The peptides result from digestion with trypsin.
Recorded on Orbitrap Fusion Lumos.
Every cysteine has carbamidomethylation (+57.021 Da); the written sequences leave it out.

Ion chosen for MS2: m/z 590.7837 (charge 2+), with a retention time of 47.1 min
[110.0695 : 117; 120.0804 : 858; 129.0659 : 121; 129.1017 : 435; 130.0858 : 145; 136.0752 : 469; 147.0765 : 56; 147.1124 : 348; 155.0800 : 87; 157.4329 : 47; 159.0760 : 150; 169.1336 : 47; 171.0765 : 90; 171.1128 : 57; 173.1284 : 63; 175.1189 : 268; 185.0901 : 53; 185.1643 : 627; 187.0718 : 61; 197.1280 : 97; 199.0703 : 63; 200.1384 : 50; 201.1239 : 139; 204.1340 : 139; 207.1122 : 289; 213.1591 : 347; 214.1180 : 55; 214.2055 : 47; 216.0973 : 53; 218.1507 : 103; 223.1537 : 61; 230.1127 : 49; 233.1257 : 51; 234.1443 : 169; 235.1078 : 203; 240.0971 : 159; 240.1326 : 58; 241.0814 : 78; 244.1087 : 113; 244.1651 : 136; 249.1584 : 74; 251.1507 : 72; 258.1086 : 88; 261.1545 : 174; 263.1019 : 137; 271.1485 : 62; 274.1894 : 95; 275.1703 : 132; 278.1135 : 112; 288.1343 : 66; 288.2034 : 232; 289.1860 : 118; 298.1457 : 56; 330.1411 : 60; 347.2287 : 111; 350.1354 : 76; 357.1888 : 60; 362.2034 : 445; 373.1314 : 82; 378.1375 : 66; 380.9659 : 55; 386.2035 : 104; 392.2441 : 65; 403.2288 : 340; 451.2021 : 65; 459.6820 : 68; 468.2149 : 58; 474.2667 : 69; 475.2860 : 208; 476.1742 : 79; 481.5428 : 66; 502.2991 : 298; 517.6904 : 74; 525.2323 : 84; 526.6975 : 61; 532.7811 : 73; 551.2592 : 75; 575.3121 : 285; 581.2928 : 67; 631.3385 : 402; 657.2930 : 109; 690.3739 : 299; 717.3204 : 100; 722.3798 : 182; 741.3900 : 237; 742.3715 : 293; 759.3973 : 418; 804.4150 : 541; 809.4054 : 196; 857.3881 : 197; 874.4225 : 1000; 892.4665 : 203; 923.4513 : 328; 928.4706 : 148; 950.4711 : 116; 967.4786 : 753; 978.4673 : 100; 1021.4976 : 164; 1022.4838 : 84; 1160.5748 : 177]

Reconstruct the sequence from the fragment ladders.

Precursor m/z 590.7837, charge 2+, neutral mass 1179.553 Da.

Starting from water plus a proton (19.018), the y series reads from the C-terminus:
y1 175.1189: +156.1011 = R
y2 274.1894: +99.0705 = V
y3 403.2288: +129.0394 = E
y4 474.2667: +71.0379 = A
y5 575.3121: +101.0454 = T
y6 722.3798: +147.0677 = F
y7 809.4054: +87.0256 = S
y8 923.4513: +114.0459 = N
Last y ion to MH+: 257.11 = tentatively A + W, or E + Q, order unknown

Result: [257.11 Da]NSFTAEVR, incomplete where a mass is shown.

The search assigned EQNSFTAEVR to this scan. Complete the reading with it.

257.11 Da is EQ, whose residues add up to 257.101.
Peptide mass: 1179.552 Da (calculated).

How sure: 99%
Fragment assignments:
120.0804	immonium F
403.2288	y3
923.4513	y8
575.3121	y5
175.1189	y1
809.4054	y7
722.3798	y6
240.0971	b2-H2O
386.2035	y3-NH3
274.1894	y2
258.1086	b2
241.0814	b2-NH3
474.2667	y4
230.1127	a2
Probable co-eluting peptide: ASFDQEVNAAK, charge 2, m/z 590.29; its peaks: y1 147.1124, b2 159.0760, y2 218.1507, y3 289.1860, y5 502.2991, y6 631.3385, y7 759.3973, y8 874.4225, y9 1021.4976